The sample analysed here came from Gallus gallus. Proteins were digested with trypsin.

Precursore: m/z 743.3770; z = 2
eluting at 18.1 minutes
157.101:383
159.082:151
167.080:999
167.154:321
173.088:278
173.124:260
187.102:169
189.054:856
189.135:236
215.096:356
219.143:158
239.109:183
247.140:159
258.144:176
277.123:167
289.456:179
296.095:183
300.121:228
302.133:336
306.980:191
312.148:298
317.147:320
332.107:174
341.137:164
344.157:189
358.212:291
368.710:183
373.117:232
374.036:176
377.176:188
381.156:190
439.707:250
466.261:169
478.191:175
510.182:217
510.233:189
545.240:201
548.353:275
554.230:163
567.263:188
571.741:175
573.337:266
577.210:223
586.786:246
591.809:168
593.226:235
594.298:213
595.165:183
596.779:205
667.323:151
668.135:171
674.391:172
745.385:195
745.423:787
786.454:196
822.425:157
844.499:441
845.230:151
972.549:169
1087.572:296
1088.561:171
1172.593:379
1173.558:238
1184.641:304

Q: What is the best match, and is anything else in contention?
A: DVSPDQVATVLWR
Reliability: high

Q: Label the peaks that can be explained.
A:
187.102 → a2
215.096 → b2
302.133 → b3
341.137 → int PDQ
344.157 → y2-NH3
573.337 → y4
674.391 → y5
745.423 → y6
844.499 → y7
972.549 → y8
1087.572 → y9
1088.561 → y9 isotope
1184.641 → y10

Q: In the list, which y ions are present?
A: y4, y5, y6, y7, y8, y9 and y10.

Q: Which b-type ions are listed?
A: b2 and b3.

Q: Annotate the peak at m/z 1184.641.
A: m/z 1184.641: y10, the last 10 residues (PDQVATVLWR), charge 1+.

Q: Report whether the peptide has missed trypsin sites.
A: Zero missed sites.